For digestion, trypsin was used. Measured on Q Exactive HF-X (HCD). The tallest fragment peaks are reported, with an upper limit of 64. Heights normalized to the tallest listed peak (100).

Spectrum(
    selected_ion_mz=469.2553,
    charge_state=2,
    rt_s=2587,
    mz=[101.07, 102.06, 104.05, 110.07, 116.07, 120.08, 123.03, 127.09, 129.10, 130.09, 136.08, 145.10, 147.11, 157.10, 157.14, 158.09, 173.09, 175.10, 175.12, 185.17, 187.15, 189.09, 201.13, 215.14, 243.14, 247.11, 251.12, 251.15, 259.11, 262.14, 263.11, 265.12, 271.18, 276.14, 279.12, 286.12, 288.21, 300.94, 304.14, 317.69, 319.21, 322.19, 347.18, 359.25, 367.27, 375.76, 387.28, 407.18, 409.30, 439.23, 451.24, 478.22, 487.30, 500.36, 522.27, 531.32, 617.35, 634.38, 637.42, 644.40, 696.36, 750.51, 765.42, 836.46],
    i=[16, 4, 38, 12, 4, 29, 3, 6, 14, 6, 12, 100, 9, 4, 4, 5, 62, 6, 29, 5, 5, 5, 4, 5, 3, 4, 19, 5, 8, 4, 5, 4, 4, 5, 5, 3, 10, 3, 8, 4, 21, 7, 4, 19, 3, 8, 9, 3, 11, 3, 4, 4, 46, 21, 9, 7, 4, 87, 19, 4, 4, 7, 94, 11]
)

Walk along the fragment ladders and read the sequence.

The precursor at m/z 469.2553 with charge 2+ has a neutral mass of 936.496 Da.

Stepping through the y ions from the C-terminus, beginning from water plus a proton (19.018):
y1 175.12: +156.10 = R
y2 288.21: +113.09 = L/I
y3 359.25: +71.04 = A
y4 487.30: +128.05 = Q
y5 634.38: +147.08 = F
y6 765.42: +131.04 = M
y7 836.46: +71.04 = A
The whole peptide (MH+) lies 101.04 above the last y ion, matching T

b ions in order from the N-terminus, measured from a proton (1.007):
b2 173.09: +172.08 = a gap that fits A + T (order open)
b3 304.14: +131.05 = M

The matched sequence, TAMFQAIR, has a theoretical mass of 936.485 Da. These steps cannot tell L from I.

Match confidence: 0.99
Peaks accounted for: Imm-Q = 101.07, Imm-M = 104.05, Imm-F = 120.08, a2 = 145.10, y1-NH3 = 158.09, b2 = 173.09, y1 = 175.12, int(MF-CO) = 251.12, y2-NH3 = 271.18, a3 = 276.14, int(MF) = 279.12, b3-H2O = 286.12, y2 = 288.21, b3 = 304.14, y5++ = 317.69, int(FQA) = 347.18, y3 = 359.25, int(MFQ) = 407.18, int(AMFQ) = 478.22, y4 = 487.30, y5-NH3 = 617.35, y5 = 634.38, y6 = 765.42, y7 = 836.46